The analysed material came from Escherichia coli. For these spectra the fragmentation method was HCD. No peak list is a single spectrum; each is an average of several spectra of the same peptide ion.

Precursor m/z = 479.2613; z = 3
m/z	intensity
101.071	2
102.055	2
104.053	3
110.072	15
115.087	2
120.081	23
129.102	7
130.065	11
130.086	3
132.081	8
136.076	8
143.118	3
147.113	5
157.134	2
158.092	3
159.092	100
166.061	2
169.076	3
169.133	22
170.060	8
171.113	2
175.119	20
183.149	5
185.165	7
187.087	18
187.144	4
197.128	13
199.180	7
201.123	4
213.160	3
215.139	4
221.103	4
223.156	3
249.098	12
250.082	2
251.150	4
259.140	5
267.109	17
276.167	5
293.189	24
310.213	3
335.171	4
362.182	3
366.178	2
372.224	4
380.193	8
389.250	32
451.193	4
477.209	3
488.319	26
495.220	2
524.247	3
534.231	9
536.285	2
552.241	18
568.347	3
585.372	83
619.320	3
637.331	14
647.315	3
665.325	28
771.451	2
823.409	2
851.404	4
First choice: EHIDGLWPVLTR
Estimated confidence: almost certain, 99%
Backbone bonds with an ion: 10 of 11
Protein match: Periplasmic trehalase (treA, P13482)
Residues: 117-128
Residues whose order the peaks leave open: E1-H2
Assigned peaks: 159.092 immonium W; 585.372 y(5); 389.250 y(3); 665.325 b(6); 488.319 y(4); 293.189 y(5)++; 169.133 internal-PV-CO; 175.119 y(1); 552.241 b(5); 267.109 b(2); 110.072 immonium H; 637.331 a(6); 197.128 internal-PV; 249.098 b(2)-H2O; 534.231 b(5)-H2O; 380.193 b(3); 185.165 internal-VL-CO; 276.167 y(2); 259.140 y(2)-NH3; 851.404 b(7); 251.150 internal-HI; 215.139 internal-LT; 372.224 y(3)-NH3; 187.144 internal-LT-CO; 158.092 y(1)-NH3; 477.209 b(4)-H2O; 524.247 a(5); 568.347 y(5)-NH3; 310.213 internal-PVL; 362.182 b(3)-H2O; 223.156 internal-HI-CO; 647.315 b(6)-H2O; 213.160 internal-VL; 143.118 internal-GL-CO; 171.113 internal-GL; 102.055 a(1); 823.409 a(7); 366.178 internal-HID; 771.451 y(6); 495.220 b(4)